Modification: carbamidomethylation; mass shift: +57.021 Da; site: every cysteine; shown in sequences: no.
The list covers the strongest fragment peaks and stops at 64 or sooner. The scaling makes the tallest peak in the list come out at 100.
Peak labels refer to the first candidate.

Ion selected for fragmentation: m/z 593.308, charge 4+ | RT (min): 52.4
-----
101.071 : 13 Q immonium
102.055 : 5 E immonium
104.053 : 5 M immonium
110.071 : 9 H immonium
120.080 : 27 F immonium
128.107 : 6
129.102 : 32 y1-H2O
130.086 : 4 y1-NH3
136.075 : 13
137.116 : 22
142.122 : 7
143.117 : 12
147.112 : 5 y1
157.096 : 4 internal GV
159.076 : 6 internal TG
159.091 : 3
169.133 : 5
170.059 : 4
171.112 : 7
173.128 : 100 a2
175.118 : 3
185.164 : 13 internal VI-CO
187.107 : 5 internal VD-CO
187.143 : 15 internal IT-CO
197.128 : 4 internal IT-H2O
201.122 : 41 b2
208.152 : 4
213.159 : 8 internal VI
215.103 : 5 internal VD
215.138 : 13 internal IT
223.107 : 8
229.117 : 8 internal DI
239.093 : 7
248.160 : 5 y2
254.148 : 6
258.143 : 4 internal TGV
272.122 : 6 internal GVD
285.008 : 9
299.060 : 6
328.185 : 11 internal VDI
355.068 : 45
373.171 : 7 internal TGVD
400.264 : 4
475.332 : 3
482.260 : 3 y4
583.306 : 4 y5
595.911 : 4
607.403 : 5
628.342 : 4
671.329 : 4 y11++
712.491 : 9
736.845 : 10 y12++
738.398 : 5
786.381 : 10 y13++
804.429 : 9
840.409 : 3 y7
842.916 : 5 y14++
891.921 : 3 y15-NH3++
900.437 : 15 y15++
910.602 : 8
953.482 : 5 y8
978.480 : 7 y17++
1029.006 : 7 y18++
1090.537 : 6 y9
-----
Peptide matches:
  TVITGVDIVMNHHLQETSFTK (very strong)
Mods: none
Theoretical neutral mass: 2369.2049 Da
Explained intensity: 67%
Cleavages seen: 15 of 20
From protein: Translationally-controlled tumor protein (TPT1, P13693)
Organism: Homo sapiens
Precursor neutral mass: 2369.203 Da

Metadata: Derived from Homo sapiens. Recorded for this sample: material: cell lysate; method: SILAC, Q Exactive; silac pair: MCF-10A vs MCF-7. These are HCD spectra.